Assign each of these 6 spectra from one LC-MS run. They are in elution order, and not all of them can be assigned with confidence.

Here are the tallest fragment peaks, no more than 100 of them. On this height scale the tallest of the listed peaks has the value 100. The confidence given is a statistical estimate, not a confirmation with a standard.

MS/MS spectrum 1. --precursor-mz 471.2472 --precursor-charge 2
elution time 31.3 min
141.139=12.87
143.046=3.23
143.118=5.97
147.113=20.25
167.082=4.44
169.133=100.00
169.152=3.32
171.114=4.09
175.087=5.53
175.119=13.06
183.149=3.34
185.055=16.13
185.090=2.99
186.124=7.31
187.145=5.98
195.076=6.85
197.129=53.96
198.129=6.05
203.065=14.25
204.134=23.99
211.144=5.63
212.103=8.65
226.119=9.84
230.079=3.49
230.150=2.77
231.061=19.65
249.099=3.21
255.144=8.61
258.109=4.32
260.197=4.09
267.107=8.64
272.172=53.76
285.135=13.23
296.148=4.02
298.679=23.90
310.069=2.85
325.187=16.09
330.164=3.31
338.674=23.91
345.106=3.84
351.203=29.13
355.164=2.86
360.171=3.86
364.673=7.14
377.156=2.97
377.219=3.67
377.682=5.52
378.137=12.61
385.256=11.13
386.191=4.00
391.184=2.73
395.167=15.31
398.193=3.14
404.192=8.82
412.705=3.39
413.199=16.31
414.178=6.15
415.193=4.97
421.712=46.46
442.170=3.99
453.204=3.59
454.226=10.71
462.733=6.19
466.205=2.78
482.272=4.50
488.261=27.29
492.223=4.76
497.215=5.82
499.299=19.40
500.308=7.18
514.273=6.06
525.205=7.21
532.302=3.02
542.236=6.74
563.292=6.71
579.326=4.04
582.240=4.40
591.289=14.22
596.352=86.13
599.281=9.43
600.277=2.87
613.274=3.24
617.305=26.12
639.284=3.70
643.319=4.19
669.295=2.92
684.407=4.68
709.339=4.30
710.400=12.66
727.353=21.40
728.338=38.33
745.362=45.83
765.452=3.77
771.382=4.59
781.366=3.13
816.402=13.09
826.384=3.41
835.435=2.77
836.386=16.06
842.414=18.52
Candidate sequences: unidentified
Observed mass: 940.480 Da

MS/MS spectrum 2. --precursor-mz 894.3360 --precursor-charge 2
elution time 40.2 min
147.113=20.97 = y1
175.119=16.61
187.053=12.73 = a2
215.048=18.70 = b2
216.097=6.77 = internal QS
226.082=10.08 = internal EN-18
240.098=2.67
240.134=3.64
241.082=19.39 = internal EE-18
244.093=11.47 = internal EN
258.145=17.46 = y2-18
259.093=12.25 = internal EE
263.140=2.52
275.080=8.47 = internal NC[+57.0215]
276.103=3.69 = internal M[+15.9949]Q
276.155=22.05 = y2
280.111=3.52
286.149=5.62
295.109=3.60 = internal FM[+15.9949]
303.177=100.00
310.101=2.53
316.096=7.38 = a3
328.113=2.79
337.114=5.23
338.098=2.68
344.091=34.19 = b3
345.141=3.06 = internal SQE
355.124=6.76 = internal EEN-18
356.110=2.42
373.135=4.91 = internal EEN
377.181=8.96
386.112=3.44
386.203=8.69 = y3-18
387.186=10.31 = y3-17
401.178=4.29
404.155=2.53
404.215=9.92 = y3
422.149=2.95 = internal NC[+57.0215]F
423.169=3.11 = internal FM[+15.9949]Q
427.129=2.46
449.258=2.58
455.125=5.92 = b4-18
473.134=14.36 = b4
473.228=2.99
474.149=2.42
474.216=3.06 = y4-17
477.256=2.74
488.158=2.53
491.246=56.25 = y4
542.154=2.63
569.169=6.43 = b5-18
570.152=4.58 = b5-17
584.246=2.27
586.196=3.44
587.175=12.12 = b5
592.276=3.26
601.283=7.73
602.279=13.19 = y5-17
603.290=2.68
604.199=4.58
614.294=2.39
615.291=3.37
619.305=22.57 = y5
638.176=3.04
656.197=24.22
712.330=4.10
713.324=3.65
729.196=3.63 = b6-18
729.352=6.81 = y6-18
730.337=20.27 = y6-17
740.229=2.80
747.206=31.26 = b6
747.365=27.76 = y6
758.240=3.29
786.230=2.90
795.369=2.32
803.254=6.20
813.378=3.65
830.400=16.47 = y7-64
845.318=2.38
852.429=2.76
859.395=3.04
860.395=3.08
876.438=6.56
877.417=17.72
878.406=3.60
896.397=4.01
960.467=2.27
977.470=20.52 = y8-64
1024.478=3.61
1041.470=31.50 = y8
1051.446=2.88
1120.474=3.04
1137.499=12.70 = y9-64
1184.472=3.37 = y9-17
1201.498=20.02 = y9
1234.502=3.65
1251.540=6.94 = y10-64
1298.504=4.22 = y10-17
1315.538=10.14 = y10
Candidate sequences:
1. C[+39.9949]AEENC[+57.0215]FM[+15.9949]QQSQEK - likely
Observed mass: 1786.657 Da

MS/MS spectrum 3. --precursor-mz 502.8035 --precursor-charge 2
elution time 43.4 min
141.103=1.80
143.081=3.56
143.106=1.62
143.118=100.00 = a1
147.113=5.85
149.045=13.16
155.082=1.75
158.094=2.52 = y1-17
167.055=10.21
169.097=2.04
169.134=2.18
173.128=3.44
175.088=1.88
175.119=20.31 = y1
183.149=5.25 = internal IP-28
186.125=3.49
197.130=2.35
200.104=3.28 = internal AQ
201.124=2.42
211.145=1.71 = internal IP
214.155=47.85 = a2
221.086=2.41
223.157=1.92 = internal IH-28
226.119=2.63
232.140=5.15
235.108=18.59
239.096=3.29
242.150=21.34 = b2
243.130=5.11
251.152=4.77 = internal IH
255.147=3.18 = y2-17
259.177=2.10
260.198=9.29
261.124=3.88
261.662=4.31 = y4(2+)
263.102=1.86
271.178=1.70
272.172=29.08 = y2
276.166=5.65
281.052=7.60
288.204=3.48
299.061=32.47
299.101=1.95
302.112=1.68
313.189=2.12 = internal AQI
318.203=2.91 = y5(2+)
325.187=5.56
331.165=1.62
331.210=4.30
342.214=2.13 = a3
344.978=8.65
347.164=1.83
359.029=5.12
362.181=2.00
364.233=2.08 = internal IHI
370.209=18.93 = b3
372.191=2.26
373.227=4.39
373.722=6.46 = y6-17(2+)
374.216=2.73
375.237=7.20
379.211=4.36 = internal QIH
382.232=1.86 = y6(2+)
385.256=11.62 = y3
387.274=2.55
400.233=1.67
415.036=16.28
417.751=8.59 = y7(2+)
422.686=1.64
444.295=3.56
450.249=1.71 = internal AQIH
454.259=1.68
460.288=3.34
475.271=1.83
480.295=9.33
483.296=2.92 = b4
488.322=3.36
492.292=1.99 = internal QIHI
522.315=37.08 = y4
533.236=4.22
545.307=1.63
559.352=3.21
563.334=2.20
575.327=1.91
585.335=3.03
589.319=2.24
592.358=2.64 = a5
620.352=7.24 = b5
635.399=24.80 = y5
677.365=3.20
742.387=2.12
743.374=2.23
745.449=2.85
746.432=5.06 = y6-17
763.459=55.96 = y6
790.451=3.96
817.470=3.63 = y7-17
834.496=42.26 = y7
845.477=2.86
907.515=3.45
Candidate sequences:
1. [+57.0215]-LAQIHIPR - very likely
Chemical formula: C45H77N15O11
Protein: Alpha-1-antitrypsin 1-5 (Serpina1e, Q00898)
Position in protein: 301-308
Observed mass: 1003.592 Da

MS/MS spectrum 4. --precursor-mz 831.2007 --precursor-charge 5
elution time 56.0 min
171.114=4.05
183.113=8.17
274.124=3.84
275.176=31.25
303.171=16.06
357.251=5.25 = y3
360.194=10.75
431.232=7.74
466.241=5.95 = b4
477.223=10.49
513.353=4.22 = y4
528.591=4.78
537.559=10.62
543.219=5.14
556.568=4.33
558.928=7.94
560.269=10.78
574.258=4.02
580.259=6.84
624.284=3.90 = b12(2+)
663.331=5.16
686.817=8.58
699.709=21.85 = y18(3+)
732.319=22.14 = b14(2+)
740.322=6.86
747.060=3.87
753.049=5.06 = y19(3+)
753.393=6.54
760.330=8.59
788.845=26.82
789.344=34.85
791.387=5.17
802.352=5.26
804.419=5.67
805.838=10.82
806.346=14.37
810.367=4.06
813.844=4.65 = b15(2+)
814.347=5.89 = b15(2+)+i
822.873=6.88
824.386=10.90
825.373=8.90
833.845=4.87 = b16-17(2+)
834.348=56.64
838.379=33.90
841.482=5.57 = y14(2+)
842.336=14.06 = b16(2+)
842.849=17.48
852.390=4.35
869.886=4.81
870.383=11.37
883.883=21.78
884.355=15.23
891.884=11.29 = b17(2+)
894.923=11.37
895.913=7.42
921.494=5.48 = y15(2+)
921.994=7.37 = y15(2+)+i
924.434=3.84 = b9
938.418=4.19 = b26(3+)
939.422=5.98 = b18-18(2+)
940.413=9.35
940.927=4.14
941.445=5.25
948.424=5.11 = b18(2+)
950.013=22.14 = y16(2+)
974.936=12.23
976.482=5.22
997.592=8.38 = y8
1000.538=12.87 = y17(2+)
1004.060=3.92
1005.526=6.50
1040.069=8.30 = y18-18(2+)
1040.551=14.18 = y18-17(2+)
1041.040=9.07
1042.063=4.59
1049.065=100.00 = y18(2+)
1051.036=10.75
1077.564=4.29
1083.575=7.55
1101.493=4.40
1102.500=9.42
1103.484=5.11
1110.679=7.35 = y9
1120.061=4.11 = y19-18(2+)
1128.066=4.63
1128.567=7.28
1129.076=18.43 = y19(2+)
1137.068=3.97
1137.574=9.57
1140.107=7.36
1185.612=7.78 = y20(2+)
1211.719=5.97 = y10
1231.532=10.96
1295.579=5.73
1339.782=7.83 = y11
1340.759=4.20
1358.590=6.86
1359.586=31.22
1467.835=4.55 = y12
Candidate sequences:
1. RPPDAGGC[+57.0215]LHADTDM[+31.9898]GVLC[+57.0215]PTGC[+57.0215]TLQQTLLNQERPIK - very likely
Chemical formula: C171H283N53O59S4
Protein: Fibrinogen beta chain (Fgb, Q8K0E8)
Position in protein: 78-114
Observed mass: 4150.967 Da

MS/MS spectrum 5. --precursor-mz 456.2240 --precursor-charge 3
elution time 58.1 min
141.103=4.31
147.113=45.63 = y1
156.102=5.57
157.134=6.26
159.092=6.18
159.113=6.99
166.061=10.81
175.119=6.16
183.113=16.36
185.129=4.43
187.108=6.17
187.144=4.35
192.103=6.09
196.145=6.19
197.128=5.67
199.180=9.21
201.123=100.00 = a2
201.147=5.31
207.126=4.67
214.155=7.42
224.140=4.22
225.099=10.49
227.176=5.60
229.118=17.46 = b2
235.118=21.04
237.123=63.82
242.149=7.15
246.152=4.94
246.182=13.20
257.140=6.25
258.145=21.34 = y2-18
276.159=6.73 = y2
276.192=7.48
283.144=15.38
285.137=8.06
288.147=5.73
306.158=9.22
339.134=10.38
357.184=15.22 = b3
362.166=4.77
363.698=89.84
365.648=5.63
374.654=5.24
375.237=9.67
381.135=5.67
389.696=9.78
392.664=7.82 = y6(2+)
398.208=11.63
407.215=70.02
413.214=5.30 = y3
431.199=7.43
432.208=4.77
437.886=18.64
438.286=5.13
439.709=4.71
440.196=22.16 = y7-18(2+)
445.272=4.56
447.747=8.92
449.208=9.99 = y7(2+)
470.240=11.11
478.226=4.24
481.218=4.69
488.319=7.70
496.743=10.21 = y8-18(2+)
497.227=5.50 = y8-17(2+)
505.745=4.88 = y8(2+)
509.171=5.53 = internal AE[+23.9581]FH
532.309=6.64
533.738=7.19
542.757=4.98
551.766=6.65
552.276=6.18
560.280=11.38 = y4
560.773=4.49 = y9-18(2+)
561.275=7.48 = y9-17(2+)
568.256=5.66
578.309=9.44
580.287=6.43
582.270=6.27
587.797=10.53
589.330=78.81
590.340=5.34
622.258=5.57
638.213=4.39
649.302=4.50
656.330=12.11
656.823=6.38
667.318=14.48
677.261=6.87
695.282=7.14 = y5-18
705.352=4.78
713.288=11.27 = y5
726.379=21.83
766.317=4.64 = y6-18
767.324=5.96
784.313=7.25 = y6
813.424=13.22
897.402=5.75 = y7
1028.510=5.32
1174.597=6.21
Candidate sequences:
1. DLQILAEFHEK plus an aluminium ion in place of three protons (+23.958 Da), site not determined - very likely
Observed mass: 1365.650 Da

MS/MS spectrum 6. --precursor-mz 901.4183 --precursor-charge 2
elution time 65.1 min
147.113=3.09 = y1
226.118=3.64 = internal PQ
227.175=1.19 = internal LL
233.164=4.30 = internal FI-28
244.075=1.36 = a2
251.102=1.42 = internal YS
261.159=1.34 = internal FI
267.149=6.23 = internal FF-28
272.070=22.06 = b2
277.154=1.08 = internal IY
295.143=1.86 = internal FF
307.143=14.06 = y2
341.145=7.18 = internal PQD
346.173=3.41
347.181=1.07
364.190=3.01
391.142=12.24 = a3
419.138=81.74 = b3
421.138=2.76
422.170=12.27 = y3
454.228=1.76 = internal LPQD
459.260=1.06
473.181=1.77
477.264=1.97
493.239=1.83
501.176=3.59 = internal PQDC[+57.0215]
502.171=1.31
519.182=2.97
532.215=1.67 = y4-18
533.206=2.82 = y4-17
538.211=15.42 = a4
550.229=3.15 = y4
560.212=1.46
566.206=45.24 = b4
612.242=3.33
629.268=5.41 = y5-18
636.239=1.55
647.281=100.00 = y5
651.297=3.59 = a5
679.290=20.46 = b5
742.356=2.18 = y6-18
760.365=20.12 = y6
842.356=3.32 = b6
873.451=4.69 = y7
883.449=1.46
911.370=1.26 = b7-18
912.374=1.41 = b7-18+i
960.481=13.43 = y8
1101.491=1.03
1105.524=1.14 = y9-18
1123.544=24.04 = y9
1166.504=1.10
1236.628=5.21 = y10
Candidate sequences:
1. C[+57.0215]Q[-17.0265]FFIYSLLPQDC[+57.0215]K - likely
Observed mass: 1800.822 Da

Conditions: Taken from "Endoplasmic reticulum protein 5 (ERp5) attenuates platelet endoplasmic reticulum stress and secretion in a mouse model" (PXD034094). The sample derives from Mus musculus. Proteins were digested with trypsin. Mass spectrometer Q Exactive HF, fragmentation HCD.